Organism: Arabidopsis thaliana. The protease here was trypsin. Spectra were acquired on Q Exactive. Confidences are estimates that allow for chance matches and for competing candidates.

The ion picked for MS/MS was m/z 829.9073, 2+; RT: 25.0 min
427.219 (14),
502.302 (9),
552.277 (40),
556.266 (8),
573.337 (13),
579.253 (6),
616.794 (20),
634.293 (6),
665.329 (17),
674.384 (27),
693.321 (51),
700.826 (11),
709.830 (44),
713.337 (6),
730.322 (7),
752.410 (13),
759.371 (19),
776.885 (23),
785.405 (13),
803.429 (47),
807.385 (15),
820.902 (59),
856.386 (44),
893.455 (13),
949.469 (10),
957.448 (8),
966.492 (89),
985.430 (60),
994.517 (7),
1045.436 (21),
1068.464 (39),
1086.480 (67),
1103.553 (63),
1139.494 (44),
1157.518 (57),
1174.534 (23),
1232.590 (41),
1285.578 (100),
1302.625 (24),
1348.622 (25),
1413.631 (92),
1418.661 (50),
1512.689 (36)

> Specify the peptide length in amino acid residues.
Peptide length = 14 residues.

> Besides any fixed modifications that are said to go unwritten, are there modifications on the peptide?
Yes - formylation on the N-terminus.

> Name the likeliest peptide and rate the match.
1) (fo)-IVGEEHYETAQQVK (strong)

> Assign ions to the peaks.
427.22 = b4+, 502.30 = y4+, 552.28 = y9++, 556.27 = b5+, 573.34 = y5+, 579.25 = b10++, 616.79 = y10++, 634.29 = b11-H2O++, 665.33 = a6+, 674.38 = y6+, 693.32 = b6+, 700.83 = y12-H2O++, 709.83 = y12++, 759.37 = y13++, 785.41 = y7-H2O+, 803.43 = y7+, 820.90 = prec-H2O++, 856.39 = b7+, 949.47 = y8-NH3+, 966.49 = y8+, 985.43 = b8+, 1068.46 = b9-H2O+, 1086.48 = b9+, 1103.55 = y9+, 1139.49 = b10-H2O+, 1157.52 = b10+, 1232.59 = y10+, 1285.58 = b11+, 1413.63 = b12+, 1418.66 = y12+, 1512.69 = b13+

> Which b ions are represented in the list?
b4, b5, b6, b7, b8, b9, b10, b11, b12 and b13.

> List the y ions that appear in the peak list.
y4, y5, y6, y7, y8, y9, y10, y12 and y13.

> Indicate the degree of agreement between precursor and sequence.
By calculation the m/z is 829.9047, which means an error of +3.2 ppm.

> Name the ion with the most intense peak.
At m/z 1285.578: b11+, corresponding to the first 11 residues (IVGEEHYETAQ), charge 1+.